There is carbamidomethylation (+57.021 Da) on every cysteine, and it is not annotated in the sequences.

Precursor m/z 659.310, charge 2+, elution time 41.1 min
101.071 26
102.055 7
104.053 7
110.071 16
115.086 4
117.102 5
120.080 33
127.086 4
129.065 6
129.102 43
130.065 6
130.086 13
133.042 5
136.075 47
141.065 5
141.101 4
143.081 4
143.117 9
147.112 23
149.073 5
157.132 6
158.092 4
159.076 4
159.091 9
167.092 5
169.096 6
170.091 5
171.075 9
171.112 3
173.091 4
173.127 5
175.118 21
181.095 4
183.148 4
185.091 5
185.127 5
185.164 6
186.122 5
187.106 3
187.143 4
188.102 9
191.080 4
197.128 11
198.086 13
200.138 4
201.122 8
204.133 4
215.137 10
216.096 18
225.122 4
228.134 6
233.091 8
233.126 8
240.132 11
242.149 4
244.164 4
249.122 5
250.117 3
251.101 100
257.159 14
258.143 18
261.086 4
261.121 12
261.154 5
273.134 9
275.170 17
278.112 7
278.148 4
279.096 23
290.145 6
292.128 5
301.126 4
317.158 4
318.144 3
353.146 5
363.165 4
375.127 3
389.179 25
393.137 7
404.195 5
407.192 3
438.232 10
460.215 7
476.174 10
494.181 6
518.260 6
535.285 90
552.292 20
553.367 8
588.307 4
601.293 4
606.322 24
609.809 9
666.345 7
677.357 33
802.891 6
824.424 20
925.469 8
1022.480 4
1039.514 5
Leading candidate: DYNTFAAPYQK [0.99]
Mods: none; Elemental formula: C61H84N14O19; Calculated mass: 1316.6037 Da; Explained intensity: 67%; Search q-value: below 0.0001; Protein: uroporphyrinogen decarboxylase (PTTT1_LOCUS46383, A0A8J9SHH4); Location: 107-117; Observed mass: 1316.605 Da
Peak annotations:
- a2, 251.101
- y4, 535.285
- Y immonium, 136.075
- y1-H2O, 129.102
- y6, 677.357
- F immonium, 120.080
- Q immonium, 101.071
- internal PYQ, 389.179
- y5, 606.322
- y1, 147.112
- b2, 279.096
- y7, 824.424
- y2-NH3, 258.143
- internal NT, 216.096
- y2, 275.170
- y2-H2O, 257.159
- y1-NH3, 130.086
- internal NT-H2O, 198.086
- internal PY, 261.121
- internal AAP, 240.132
- y3, 438.232
- b4-H2O, 476.174
- internal NT-CO, 188.102
- y8, 925.469
- internal PY-CO, 233.126
- internal APYQ, 460.215
- internal YN, 278.112
- b3, 393.137
- y4-NH3, 518.260
- internal AP, 169.096
- b4, 494.181
- y9, 1039.514
- internal YQ, 292.128
- internal TF, 249.122
- y9-NH3, 1022.480
- internal AA, 143.081
- internal AP-CO, 141.101
- internal NTF, 363.165
- internal AA-CO, 115.086
- b2-H2O, 261.086
- internal YN-CO, 250.117
- b3-H2O, 375.127

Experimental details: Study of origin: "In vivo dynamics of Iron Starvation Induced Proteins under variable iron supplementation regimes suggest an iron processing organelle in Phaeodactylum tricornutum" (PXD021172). Species of origin: Phaeodactylum tricornutum. Recorded for this sample: material: cells. The digest was prepared with trypsin. The peptides were measured on Q Exactive Plus.